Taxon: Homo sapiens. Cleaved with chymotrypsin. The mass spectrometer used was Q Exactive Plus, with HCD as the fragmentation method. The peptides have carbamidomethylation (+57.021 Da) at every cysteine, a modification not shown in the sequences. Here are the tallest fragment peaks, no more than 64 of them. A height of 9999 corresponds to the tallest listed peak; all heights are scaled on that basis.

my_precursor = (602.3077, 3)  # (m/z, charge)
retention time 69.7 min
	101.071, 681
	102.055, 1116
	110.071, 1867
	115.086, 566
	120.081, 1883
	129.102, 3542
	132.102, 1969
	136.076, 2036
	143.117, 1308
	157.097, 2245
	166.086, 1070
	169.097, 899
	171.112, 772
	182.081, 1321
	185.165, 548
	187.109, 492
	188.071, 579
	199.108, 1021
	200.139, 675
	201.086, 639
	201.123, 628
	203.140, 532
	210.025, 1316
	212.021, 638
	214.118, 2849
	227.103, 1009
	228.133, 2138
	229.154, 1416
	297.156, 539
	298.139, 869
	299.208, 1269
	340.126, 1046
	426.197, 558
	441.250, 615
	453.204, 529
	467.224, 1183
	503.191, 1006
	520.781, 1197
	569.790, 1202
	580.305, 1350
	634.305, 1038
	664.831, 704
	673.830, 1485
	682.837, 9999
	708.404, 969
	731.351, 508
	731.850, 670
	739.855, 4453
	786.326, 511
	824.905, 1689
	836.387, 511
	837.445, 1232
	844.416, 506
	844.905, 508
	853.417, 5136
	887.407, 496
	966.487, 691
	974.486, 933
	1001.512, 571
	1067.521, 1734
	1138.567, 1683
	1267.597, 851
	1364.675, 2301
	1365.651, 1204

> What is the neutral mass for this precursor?
First m/z − 1.00728, then × 3: 1803.901 Da.

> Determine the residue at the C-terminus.
Tyrosine, written Y.

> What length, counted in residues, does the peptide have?
16 residues.

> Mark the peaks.
102.055 -> imm. E; 129.102 -> a2; 136.076 -> imm. Y; 143.117 -> int. GL-28; 157.097 -> b2; 171.112 -> int. GL; 182.081 -> y1; 199.108 -> int. PE-28; 200.139 -> int. LN-28; 201.086 -> int. EA; 214.118 -> b3; 227.103 -> int. PE; 228.133 -> int. LN; 298.139 -> int. PEA; 441.250 -> b5; 467.224 -> y3; 569.790 -> y9^2; 580.305 -> y4; 634.305 -> y10^2; 673.830 -> y11-18^2; 682.837 -> y11^2; 708.404 -> y5; 731.351 -> y12-17^2; 731.850 -> y12-17^2 iso1; 739.855 -> y12^2; 824.905 -> y14^2; 837.445 -> y6; 844.416 -> y15-18^2; 844.905 -> y15-17^2; 853.417 -> y15^2; 966.487 -> y7; 1067.521 -> y8; 1138.567 -> y9; 1267.597 -> y10; 1364.675 -> y11

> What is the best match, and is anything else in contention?
VGGLNPEATEEKIREY
Estimated confidence: high

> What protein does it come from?
Isoform 2 of Heterogeneous nuclear ribonucleoprotein A/B (HNRNPAB, Q99729-2), residues 158 to 173; the same sequence is also encoded elsewhere (other genes: 1).

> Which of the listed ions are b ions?
b2, b3 and b5.

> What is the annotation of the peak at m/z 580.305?
m/z 580.305 represents y4, namely the last 4 residues (IREY), charge 1+.